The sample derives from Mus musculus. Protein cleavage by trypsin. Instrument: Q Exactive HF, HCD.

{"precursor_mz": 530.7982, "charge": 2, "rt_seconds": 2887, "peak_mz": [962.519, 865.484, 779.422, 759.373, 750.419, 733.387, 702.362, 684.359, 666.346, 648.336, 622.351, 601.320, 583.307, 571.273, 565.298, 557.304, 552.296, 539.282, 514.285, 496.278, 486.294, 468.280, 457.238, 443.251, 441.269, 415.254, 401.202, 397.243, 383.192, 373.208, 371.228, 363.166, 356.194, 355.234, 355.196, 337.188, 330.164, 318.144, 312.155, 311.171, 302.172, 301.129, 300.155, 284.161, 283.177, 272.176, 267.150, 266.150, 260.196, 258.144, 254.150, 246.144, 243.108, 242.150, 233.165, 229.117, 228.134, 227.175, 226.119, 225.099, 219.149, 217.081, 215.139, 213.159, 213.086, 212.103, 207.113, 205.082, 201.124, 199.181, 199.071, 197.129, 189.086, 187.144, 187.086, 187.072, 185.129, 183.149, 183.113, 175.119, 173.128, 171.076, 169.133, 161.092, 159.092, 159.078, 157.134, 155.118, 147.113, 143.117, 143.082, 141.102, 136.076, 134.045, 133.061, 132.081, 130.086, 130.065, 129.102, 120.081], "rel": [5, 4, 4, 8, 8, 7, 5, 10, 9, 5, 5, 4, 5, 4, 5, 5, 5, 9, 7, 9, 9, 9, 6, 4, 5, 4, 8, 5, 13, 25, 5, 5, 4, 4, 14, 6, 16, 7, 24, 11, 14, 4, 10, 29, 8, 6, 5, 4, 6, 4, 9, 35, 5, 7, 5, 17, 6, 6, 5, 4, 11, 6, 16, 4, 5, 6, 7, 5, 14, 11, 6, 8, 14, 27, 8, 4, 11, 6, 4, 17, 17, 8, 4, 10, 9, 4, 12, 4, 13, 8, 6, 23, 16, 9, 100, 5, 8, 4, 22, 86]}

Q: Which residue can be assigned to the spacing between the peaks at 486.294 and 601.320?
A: The spacing of 115.026 matches aspartate (D), whose residue mass is 115.027.

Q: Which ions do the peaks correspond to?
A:
133.06,y1
161.09,a2
171.08,b2-H2O
189.09,b2
228.13,y2-H2O
229.12,y2-NH3
246.14,y2
284.16,b3-H2O
300.16,internal-AID
302.17,b3
312.16,internal-IDT-H2O
330.16,internal-IDT
355.20,b4-H2O
373.21,b4
401.20,internal-AIDT
443.25,y4-NH3
468.28,b5-H2O
486.29,b5
583.31,b6-H2O
601.32,b6
684.36,b7-H2O
702.36,b7

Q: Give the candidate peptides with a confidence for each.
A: TSIAIDTIIN
Confidence in the match: firm, 99%

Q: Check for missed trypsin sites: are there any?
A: It has none.

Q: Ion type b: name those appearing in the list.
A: b2, b3, b4, b5, b6 and b7.

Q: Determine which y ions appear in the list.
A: y1 and y2.

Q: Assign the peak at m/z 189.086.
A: Identity of m/z 189.086: b2 - the first 2 residues (TS), charge 1+.